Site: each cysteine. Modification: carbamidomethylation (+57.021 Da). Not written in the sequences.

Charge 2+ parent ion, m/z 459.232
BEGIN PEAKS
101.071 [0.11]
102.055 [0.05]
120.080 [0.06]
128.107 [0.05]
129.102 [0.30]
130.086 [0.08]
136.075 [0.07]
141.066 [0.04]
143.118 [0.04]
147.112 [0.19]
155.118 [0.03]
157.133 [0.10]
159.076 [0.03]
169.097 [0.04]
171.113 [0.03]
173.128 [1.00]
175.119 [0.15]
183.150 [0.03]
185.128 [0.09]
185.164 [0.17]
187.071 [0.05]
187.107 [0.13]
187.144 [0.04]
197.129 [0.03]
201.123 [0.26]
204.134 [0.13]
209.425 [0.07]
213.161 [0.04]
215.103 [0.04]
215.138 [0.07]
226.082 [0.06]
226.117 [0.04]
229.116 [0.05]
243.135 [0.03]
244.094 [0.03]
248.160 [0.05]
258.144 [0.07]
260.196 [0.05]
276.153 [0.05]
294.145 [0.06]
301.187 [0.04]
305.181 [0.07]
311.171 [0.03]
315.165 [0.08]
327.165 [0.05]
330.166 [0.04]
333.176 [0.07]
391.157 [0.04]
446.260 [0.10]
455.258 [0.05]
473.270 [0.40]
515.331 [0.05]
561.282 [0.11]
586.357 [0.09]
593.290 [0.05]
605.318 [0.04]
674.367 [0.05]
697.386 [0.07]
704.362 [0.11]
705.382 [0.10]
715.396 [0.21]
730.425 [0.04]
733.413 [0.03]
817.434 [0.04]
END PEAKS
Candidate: ENIDIQ(deam)GK (very high)
Calculated mass: 916.4502 Da
Share of listed intensity explained: 23%
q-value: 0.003
Measured neutral mass: 916.449 Da
Peak annotations: 102.055 = a1 | 129.102 = y1-H2O | 130.086 = y1-NH3 | 147.112 = y1 | 187.107 = y2-NH3 | 204.134 = y2 | 226.082 = b2-H2O | 244.094 = b2 | 315.165 = y3-H2O | 333.176 = y3 | 446.260 = y4 | 561.282 = y5 | 674.367 = y6

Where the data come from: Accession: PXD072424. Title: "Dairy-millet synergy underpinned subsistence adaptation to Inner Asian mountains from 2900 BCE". This one is from Homo sapiens. The proteins underwent trypsin digestion. MS used: Q Exactive HF.